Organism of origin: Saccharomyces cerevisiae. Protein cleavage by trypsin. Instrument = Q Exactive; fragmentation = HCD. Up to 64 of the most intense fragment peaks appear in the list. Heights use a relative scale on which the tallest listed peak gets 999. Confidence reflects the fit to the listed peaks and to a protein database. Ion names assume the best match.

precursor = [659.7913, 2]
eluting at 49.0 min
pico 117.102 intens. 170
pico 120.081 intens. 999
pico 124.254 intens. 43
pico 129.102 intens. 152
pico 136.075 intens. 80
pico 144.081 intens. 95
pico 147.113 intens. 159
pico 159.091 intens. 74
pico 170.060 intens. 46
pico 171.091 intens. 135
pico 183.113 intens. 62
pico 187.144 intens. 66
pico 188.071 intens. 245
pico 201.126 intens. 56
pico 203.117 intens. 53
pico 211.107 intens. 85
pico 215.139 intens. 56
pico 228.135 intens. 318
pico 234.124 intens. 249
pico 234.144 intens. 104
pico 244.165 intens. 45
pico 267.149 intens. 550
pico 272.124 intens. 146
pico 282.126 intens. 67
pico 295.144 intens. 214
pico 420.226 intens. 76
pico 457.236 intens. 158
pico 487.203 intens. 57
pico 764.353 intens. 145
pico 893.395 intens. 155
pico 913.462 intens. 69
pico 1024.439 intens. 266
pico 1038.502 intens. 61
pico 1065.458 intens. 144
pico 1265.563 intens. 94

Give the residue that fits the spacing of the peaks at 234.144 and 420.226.
Observed difference: 186.082. Matching residue: tryptophan (W). Residue mass: 186.079.

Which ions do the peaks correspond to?
y1 +K (147.113); y2 +S (234.144); y3 +W (420.226); y6 +TQD (764.353); y7 +E (893.395); y8 +M (1024.439); b2 +FF (295.144); y1-H2O (129.102); a2 (267.149); immonium F (120.081); immonium W (159.091)

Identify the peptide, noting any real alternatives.
FFMETQDWSK
Match probability: 99%
Next best: none found

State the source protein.
Nonsense-mediated mRNA decay protein 2 (NMD2, P38798), residues 416 to 425.

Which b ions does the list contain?
b2.